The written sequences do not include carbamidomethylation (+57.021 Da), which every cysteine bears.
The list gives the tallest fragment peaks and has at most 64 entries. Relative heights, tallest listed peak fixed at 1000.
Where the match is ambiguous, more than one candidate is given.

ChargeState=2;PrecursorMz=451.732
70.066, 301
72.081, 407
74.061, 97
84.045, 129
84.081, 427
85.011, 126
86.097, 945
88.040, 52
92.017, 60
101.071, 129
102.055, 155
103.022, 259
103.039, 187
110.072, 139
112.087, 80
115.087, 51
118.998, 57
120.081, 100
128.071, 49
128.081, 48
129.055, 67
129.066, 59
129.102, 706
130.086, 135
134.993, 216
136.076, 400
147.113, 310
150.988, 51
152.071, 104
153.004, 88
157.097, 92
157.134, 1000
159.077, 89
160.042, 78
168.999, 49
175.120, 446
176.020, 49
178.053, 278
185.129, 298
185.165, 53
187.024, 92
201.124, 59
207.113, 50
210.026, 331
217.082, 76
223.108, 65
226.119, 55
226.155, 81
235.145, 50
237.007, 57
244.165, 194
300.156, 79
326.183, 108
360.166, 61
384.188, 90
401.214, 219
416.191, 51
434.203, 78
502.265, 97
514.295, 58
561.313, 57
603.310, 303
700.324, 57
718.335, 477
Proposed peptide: ALDTTPER, 0.99
Mods: none
Formula: C37H63N11O15
Explained intensity: 43%
Bond coverage: 5 of 7
Measured neutral mass: 901.449 Da
Peptide ends: one end was not made by the enzyme
What each peak is: 70.066 -> Imm-P; 74.061 -> Imm-T; 84.045 -> Imm-E-H2O; 86.097 -> Imm-L/I; 88.040 -> Imm-D; 102.055 -> Imm-E; 112.087 -> Imm-R-NH3; 157.134 -> a2; 175.120 -> y1; 185.129 -> b2; 300.156 -> b3; 384.188 -> y3-NH3; 401.214 -> y3; 502.265 -> y4; 603.310 -> y5; 700.324 -> y6-H2O; 718.335 -> y6

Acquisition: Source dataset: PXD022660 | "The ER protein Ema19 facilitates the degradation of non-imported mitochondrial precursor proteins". Species listed for the study: Chlamydomonas reinhardtii and Saccharomyces cerevisiae. Sample details: material: cell lysate; medium: full medium with 2% glucose; extract: GFP-Trap co-immunoprecipitation, on-bead tryptic digest. Cleavage enzyme: trypsin. Instrument used: Q Exactive HF. The software merged each recognised isotope cluster into one peak at charge 1.